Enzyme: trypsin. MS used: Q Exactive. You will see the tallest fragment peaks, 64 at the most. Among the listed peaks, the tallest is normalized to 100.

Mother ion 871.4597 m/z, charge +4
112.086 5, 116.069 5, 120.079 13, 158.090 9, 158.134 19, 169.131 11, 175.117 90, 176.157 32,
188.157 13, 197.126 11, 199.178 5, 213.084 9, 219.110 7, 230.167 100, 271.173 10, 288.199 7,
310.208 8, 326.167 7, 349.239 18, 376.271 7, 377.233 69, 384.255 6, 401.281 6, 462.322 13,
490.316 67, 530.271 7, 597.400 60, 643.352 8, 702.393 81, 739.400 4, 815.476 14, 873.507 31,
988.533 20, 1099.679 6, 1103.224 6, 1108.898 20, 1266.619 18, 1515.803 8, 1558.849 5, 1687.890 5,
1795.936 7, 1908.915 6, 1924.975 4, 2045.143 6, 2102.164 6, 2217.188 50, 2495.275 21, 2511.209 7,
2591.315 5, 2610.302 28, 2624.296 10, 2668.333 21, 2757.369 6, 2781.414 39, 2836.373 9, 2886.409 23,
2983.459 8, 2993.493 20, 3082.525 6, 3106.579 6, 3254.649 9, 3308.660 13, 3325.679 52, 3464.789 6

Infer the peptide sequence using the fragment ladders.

From precursor m/z 871.4597 and charge 4+, the neutral mass comes to 3481.810 Da.

y ladder as read from the C-terminus, with water plus a proton (19.018) as the base:
y1 175.117: +156.099 = R
y2 288.199: +113.082 = L/I
y3 401.281: +113.082 = L/I
y5 597.400: +196.119 = possibly P + V
y7 873.507: +276.107 = possibly E + F
y8 988.533: +115.026 = D
y10 1266.619: +278.086 = possibly D + Y, or M + M(+15.99)
y? 1924.975: +658.356 = an unread stretch
Step from the last y ion to MH+: 1557.84 = an unread stretch

Starting from a proton (1.007), the b series reads from the N-terminus:
b1 377.233: +376.226 = F with the terminal +229.16
b2 490.316: +113.083 = L/I
b4 702.393: +212.077 = possibly D + P
b5 815.476: +113.083 = L/I
b? 1558.849: +743.373 = an unread stretch
b? 1687.890: +129.041 = E
b? 2045.143: +357.253 = K(+229.16)
b? 2102.164: +57.021 = G
b? 2217.188: +115.024 = D
b? 2495.275: +278.087 = possibly D + Y, or M + M(+15.99)
b? 2610.302: +115.027 = D
b? 2757.369: +147.067 = F
b? 2886.409: +129.040 = E
b? 2983.459: +97.050 = P
b? 3082.525: +99.066 = V
Step from the final b ion to the whole peptide (MH+ - H2O): 382.28 = an unread stretch

The steps fix (tmt)-FL{212.077}L{743.373}EK(tmt)GD{278.087}DFEPVLLR, where a mass stands for residues that they leave open. I and L are not distinguished.

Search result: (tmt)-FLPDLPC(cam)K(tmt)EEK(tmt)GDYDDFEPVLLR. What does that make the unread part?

PD weighs 212.080, for the gap of 212.077.
PC(cam)K(tmt)E weighs 743.384, for the gap of 743.373.
YD weighs 278.090, for the gap of 278.087.
Peptide mass: 3481.841 Da (calculated).

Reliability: very strong, 99%
Peak annotations: 112.086 (R-NH3 immonium), 120.079 (F immonium), 158.090 (y1-NH3), 169.131 (internal PV-CO), 175.117 (y1), 197.126 (internal PV), 213.084 (internal PD), 230.167 (cleaved tag), 271.173 (y2-NH3), 288.199 (y2), 310.208 (internal PVL), 326.167 (internal LPD), 349.239 (a1), 377.233 (b1), 384.255 (y3-NH3), 401.281 (y3), 462.322 (a2), 490.316 (b2), 597.400 (y5), 702.393 (b4), 815.476 (b5), 873.507 (y7), 988.533 (y8), 1266.619 (y10), 1558.849 (b9), 1687.890 (b10), 1924.975 (y14), 2045.143 (b11), 2102.164 (b12), 2217.188 (b13), 2495.275 (b15), 2610.302 (b16), 2668.333 (y18), 2757.369 (b17), 2781.414 (y19), 2886.409 (b18), 2983.459 (b19), 2993.493 (y21), 3082.525 (b20), 3106.579 (y22)